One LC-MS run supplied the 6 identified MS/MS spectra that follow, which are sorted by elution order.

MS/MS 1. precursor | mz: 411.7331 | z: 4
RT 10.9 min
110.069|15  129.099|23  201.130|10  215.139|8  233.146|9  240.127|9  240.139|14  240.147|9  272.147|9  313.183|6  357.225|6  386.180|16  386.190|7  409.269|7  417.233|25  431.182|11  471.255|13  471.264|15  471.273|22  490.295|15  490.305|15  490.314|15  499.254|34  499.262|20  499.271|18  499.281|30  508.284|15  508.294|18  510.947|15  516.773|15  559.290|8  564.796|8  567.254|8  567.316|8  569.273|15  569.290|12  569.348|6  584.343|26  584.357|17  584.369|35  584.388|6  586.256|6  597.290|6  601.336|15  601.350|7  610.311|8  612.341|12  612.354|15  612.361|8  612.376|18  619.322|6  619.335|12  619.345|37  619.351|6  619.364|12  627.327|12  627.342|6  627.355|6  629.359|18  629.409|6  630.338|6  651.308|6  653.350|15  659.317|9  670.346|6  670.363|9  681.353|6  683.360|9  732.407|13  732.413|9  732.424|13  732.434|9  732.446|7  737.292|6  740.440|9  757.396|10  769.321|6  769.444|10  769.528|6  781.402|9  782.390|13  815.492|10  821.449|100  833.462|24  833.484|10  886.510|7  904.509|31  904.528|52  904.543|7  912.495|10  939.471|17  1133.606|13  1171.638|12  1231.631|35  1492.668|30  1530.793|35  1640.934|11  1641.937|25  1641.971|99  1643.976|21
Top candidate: IDRNIQATLESQKK (high, 99%)
Monoisotopic mass: 1642.9002 Da; Precursor error: +1.9 ppm
Explained peaks: 619.345 = y5, 1530.793 = y13, 904.509 = y8, 584.343 = a5, 417.233 = y7²⁺, 833.462 = y7, 129.099 = y1-H2O, 499.262 = b4, 386.180 = internal DRN, 508.284 = y9-NH3²⁺, 471.264 = a4, 490.295 = y4, 510.947 = y13³⁺, 601.336 = y5-H2O, 516.773 = y9²⁺, 732.424 = y6, 612.341 = b5, 569.290 = b10-NH3²⁺, 912.495 = b8, 201.130 = a2, 757.396 = y13-NH3²⁺, 815.492 = y7-H2O, 564.796 = y10-NH3²⁺, 886.510 = y8-H2O, 357.225 = a3, 313.183 = internal IQA, 630.338 = y11²⁺

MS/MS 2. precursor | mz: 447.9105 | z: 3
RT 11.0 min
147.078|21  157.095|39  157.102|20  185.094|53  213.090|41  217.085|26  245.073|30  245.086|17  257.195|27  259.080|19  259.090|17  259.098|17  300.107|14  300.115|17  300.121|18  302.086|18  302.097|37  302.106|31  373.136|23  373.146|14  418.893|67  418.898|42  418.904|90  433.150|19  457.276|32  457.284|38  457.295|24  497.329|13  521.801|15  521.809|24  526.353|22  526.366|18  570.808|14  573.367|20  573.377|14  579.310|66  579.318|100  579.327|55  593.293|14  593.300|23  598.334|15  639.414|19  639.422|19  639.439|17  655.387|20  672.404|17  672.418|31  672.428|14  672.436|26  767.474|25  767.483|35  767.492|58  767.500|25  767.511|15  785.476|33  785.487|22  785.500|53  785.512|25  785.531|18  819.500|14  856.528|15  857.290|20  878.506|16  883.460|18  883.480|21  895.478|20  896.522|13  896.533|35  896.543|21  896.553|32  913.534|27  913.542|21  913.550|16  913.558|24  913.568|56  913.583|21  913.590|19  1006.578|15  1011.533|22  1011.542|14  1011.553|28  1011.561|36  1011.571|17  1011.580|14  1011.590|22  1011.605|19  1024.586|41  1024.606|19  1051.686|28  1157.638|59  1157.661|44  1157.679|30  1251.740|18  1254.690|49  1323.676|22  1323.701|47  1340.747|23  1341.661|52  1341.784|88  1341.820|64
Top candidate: SPDEGALVRAAKQ (high, 99%)
Monoisotopic mass: 1340.7048 Da; Precursor error: +3.6 ppm
Explained peaks: 579.318 = y11²⁺, 1157.638 = y11, 785.500 = y7, 185.094 = b2, 1254.690 = y12, 418.898 = y12³⁺, 1024.586 = y10-H2O, 157.095 = a2, 457.284 = y9²⁺, 302.097 = internal DEG, 896.533 = y9-NH3, 672.418 = y6, 913.558 = y9, 373.136 = internal DEGA, 147.078 = y1, 573.367 = y5, 655.387 = y6-NH3, 300.121 = b3, 521.801 = y10²⁺, 856.528 = y8, 598.334 = b12²⁺, 570.808 = y11-NH3²⁺

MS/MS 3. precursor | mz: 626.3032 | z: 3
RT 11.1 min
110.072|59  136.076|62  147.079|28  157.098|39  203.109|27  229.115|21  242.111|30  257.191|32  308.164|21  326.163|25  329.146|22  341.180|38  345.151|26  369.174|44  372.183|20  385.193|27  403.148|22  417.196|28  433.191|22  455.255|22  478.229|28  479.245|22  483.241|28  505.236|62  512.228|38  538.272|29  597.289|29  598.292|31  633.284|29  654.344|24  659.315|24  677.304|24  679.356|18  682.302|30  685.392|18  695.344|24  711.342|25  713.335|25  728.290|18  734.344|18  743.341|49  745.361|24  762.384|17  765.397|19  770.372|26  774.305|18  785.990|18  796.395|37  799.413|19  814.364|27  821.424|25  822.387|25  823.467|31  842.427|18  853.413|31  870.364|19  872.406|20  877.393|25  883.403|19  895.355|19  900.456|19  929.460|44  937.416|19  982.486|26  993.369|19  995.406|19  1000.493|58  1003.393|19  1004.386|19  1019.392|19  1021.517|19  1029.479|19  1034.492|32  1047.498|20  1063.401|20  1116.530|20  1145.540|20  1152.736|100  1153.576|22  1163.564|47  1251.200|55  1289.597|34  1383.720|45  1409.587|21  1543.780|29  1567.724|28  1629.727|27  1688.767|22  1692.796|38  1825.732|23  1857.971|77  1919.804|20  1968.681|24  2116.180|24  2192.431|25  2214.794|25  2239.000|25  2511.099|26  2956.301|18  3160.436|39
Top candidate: SPTNNTVYASVTHSNRE (high, 99%)
Monoisotopic mass: 1875.8711 Da; Precursor error: +8.9 ppm
Explained peaks: 505.236 = y4, 136.076 = imm(Y), 110.072 = imm(H), 1000.493 = y9, 743.341 = y6, 1163.564 = y10, 929.460 = y8, 157.098 = a2, 1692.796 = y15, 796.395 = y14²⁺, 597.289 = b6-H2O, 478.229 = internal NTVY, 982.486 = y9-H2O, 877.393 = b8, 1145.540 = y10-H2O, 1116.530 = b11-H2O, 372.183 = y6²⁺, 842.427 = y7

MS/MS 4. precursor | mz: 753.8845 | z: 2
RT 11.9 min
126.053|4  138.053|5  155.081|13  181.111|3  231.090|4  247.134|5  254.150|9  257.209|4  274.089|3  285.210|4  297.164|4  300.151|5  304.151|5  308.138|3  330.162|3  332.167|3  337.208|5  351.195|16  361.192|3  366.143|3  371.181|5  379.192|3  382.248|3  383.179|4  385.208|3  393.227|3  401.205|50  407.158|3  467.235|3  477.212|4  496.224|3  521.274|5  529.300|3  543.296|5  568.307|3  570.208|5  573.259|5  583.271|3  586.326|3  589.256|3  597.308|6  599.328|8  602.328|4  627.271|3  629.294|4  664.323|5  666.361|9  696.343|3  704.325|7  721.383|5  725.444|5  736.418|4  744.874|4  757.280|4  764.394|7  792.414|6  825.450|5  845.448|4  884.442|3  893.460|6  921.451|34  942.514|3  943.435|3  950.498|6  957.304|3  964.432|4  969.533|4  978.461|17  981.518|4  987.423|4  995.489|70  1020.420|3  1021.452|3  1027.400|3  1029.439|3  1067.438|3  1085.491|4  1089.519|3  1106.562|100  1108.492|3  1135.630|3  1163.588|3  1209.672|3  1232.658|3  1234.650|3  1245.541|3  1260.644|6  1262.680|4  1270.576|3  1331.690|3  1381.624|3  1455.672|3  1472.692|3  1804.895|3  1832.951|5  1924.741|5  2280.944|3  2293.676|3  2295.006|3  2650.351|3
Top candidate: [-17.0265]-QPGLERGAEGKPGVE (high, 99%)
Monoisotopic mass: 1505.7474 Da; Precursor error: +4.7 ppm
Explained peaks: 1106.562 = b11, 401.205 = y4, 921.451 = b9, 978.461 = b10, 155.081 = internal PG, 254.150 = internal PGV, 704.325 = b7-NH3, 893.460 = a9, 792.414 = b8, 1260.644 = b13, 304.151 = y3, 825.450 = y9-H2O, 721.383 = b7, 247.134 = y2, 664.323 = b6, 383.179 = y4-H2O, 981.518 = y10-H2O, 744.874 = precursor-H2O²⁺, 602.328 = b12²⁺, 586.326 = y6, 568.307 = y6-H2O, 382.248 = internal KPGV, 529.300 = y5, 1232.658 = a13, 379.192 = b4, 1089.519 = b11-NH3, 385.208 = y8-NH3²⁺, 361.192 = b7²⁺

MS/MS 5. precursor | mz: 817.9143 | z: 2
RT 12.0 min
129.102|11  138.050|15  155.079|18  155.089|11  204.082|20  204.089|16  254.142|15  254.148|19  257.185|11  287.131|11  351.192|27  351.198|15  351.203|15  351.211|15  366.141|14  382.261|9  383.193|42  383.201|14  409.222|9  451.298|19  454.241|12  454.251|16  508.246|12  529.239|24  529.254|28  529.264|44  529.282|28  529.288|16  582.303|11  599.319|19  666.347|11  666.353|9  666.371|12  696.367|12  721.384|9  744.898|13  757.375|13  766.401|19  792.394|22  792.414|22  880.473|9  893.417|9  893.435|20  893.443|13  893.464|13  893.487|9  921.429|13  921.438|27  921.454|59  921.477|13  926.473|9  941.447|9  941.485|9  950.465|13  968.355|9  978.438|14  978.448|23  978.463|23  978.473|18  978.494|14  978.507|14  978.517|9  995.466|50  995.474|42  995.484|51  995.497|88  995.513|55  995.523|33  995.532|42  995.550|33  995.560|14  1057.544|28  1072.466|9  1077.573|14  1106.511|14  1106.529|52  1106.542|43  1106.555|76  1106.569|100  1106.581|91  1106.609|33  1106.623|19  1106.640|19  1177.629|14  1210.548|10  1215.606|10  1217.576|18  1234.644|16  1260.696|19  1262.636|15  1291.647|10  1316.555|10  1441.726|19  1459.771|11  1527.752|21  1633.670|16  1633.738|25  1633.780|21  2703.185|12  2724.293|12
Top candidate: [-17.0265]-QPGLERGAEGKPGVEAG (fairly high, 90%)
Monoisotopic mass: 1633.8060 Da; Precursor error: +4.9 ppm
Explained peaks: 1106.555 = b11, 529.264 = y6, 921.438 = b9, 978.463 = b10, 792.394 = b8, 950.465 = a10, 893.443 = a9, 744.898 = b15²⁺, 508.246 = b5, 696.367 = y8-H2O, 721.384 = b7

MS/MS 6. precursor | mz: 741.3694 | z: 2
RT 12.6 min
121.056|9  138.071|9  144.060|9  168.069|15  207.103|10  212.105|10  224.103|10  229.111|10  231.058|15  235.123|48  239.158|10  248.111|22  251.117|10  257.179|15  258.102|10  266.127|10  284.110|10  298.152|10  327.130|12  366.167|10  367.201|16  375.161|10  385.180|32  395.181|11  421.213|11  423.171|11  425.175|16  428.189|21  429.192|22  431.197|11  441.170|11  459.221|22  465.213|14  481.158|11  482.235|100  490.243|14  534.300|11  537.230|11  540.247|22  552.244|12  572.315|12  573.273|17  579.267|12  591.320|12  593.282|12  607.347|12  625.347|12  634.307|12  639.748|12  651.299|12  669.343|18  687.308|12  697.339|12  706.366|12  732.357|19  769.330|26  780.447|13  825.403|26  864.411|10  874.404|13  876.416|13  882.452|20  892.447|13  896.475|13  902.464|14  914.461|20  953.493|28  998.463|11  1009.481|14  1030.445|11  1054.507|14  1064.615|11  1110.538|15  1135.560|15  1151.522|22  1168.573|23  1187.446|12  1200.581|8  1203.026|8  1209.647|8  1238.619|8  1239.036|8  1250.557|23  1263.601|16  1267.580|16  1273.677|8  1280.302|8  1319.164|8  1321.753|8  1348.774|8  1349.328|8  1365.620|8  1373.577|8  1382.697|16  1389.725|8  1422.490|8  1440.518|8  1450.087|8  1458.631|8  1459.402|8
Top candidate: VDVNTGAELTPHQT (high, 98%)
Monoisotopic mass: 1480.7158 Da; Precursor error: +5.7 ppm
Explained peaks: 482.235 = y4, 385.180 = y3, 953.493 = y9, 825.403 = y7, 769.330 = b8-NH3, 1250.557 = y12-NH3, 1168.573 = y11, 1151.522 = y11-NH3, 882.452 = b9-NH3, 732.357 = precursor-H2O²⁺, 1382.697 = y13, 1267.580 = y12, 1054.507 = y10, 465.213 = y4-NH3, 896.475 = y8, 634.307 = y12²⁺, 1365.620 = y13-NH3

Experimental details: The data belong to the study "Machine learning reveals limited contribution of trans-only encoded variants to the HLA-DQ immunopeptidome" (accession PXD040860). Sample source (organism): Homo sapiens. The sample: run type: fraction series; strain: IHW09013; material: HLA-homozygous B lymphoblastoid cells; medium: RPMI with 15% fetal bovine serum and sodium pyruvate; extract: HLA-DQ-bound peptides (SPVL3 antibody affinity eluate); fraction: RP-HPLC fraction 17. The spectra come from peptides that were not subjected to protease digestion. Spectrometer: TripleTOF 5600.